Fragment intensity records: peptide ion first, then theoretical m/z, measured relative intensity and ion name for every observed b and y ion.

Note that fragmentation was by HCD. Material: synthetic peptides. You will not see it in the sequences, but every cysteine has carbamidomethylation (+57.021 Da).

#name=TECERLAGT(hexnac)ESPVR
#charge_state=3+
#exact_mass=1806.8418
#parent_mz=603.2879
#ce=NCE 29
Product m/z,height,label
175.119,280,y(1)
231.098,480,b(2)
338.640,30,b(5)^2
371.240,140,y(3)
395.182,90,b(6)^2
458.272,839,y(4)
587.315,190,y(5)
676.272,90,b(5)
709.368,80,y(11)^2
789.383,999,y(12)^2
860.393,90,b(7)
917.415,50,b(8)
948.463,160,y(7)
$$$$

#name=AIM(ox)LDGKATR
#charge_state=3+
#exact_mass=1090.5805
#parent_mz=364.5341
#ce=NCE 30
Product m/z,height,label
175.119,40,y(1)
185.128,160,b(2)
266.664,80,y(5)^2
276.167,40,y(2)
324.177,260,y(6)^2
332.164,40,b(3)
347.204,200,y(3)
380.719,250,y(7)^2
408.718,60,b(8)^2
454.237,769,y(8)^2
475.299,20,y(4)
510.779,250,y(9)^2
532.320,190,y(5)
647.347,999,y(6)
760.431,380,y(7)
907.467,20,y(8)
$$$$

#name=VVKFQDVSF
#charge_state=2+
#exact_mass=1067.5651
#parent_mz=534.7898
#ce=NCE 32
Product m/z,height,label
166.086,959,y(1)
199.144,190,b(2)
253.118,999,y(2)
327.239,50,b(3)
359.200,120,b(6)^2
452.250,30,b(8)^2
474.307,100,b(4)
595.272,20,y(5)
602.366,80,b(5)
717.393,509,b(6)
742.341,10,y(6)
816.461,170,b(7)
870.436,380,y(7)
903.493,60,b(8)
969.504,60,y(8)
$$$$

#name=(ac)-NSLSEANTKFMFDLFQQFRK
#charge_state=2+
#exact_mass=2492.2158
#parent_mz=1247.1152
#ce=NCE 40
Product m/z,height,label
147.113,20,y(1)
244.093,999,b(2)
303.214,70,y(2)
357.177,539,b(3)
444.209,260,b(4)
450.282,80,y(3)
573.251,40,b(5)
578.341,140,y(4)
644.289,60,b(6)
706.399,160,y(5)
817.929,20,y(12)^2
853.468,190,y(6)
859.379,40,b(8)
966.552,889,y(7)
1081.579,200,y(8)
1134.543,50,b(10)
1228.647,270,y(9)
1359.688,320,y(10)
1506.756,490,y(11)
1634.851,90,y(12)
1735.899,70,y(13)
1849.942,40,y(14)
1920.979,30,y(15)
$$$$

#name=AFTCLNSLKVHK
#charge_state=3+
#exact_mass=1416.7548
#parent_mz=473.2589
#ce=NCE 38
Product m/z,height,label
147.113,569,y(1)
192.124,280,y(3)^2
219.113,529,b(2)
256.171,30,y(4)^2
284.172,999,y(2)
320.160,60,b(3)
356.229,40,y(6)^2
383.240,579,y(3)
413.251,110,y(7)^2
469.793,150,y(8)^2
511.335,460,y(4)
549.808,330,y(9)^2
600.332,270,y(10)^2
624.419,210,y(5)
711.451,440,y(6)
825.494,849,y(7)
938.578,569,y(8)
1098.609,80,y(9)
$$$$

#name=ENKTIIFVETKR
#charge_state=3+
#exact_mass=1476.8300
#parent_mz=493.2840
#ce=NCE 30
Product m/z,height,label
175.119,150,y(1)
202.634,30,y(3)^2
267.156,30,y(4)^2
303.214,50,y(2)
316.690,210,y(5)^2
350.205,10,b(6)^2
372.188,90,b(3)
390.224,310,y(6)^2
404.262,290,y(3)
446.766,180,y(7)^2
473.235,50,b(4)
503.308,50,y(8)^2
533.304,999,y(4)
553.832,200,y(9)^2
586.320,120,b(5)
632.373,839,y(5)
674.901,30,y(11)^2
699.404,180,b(6)
779.441,769,y(6)
846.472,120,b(7)
892.525,130,y(7)
1106.657,20,y(9)
$$$$

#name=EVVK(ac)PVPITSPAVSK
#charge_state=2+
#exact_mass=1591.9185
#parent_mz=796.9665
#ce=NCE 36
Product m/z,height,label
147.113,30,y(1)
229.118,519,b(2)
234.145,160,y(2)
328.187,90,b(3)
333.213,100,y(3)
404.250,30,y(4)
450.263,110,y(9)^2
498.292,80,b(4)
501.303,809,y(5)
588.335,270,y(6)
595.345,100,b(5)
633.377,20,y(12)^2
689.383,350,y(7)
802.467,50,y(8)
899.520,999,y(9)
998.588,70,y(10)
1095.641,629,y(11)
1265.746,50,y(12)
$$$$